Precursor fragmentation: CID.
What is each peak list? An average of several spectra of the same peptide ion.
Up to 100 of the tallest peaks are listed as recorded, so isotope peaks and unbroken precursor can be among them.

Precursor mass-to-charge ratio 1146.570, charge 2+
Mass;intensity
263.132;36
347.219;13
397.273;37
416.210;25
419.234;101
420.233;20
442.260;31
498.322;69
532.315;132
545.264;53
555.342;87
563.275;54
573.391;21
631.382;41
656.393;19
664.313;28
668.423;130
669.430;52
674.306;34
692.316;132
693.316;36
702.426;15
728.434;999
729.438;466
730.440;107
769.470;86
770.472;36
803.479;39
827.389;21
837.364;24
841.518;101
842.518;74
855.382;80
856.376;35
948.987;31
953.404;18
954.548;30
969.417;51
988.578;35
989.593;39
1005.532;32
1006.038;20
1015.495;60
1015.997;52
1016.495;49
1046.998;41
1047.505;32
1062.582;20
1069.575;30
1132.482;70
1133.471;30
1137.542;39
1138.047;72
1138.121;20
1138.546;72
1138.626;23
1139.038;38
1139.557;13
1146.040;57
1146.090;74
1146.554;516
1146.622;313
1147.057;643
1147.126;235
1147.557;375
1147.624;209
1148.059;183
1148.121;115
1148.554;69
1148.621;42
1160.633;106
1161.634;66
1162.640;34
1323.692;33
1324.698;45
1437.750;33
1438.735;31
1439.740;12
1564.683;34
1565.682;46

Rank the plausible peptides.
1. LSQSFEYNYGDFIPVLRPF, high

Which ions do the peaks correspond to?
mz,ion
263.132,y2+
419.234,y3+
532.315,y4+
631.382,y5+
728.434,y6+
841.518,y7+
988.578,y8+
1160.633,y10+
1323.692,y11+
1437.750,y12+
416.210,b4+
563.275,b5+
692.316,b6+
855.382,b7+
969.417,b8+
1132.482,b9+
1564.683,b13+
1015.495,b17++
545.264,b5-H2O+
674.306,b6-H2O+
837.364,b7-H2O+
664.313,a6+
827.389,a7+
1137.542,parent-H2O++
1138.047,parent-NH3++
1146.554,parent++
420.233,y3+ 13C
693.316,b6+ 13C
729.438,y6+ 13C
730.440,y6+ 13C2
842.518,y7+ 13C
856.376,b7+ 13C
989.593,y8+ 13C
1015.997,b17++ 13C
1016.495,b17++ 13C2
1133.471,b9+ 13C
1138.546,parent-NH3++ 13C
1139.038,parent-NH3++ 13C2
1139.557,parent-NH3++ 13C3
1147.057,parent++ 13C
1147.557,parent++ 13C2
1148.059,parent++ 13C3
1161.634,y10+ 13C
1162.640,y10+ 13C2
1324.698,y11+ 13C
1438.735,y12+ 13C
1439.740,y12+ 13C2
1565.682,b13+ 13C

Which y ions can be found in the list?
y2, y3, y4, y5, y6, y7, y8, y10, y11 and y12.

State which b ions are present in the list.
b4, b5, b6, b7, b8, b9, b13 and b17.

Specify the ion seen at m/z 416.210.
The annotation at m/z 416.210 is b4+, which stands for the first 4 residues (LSQS), charge 1+.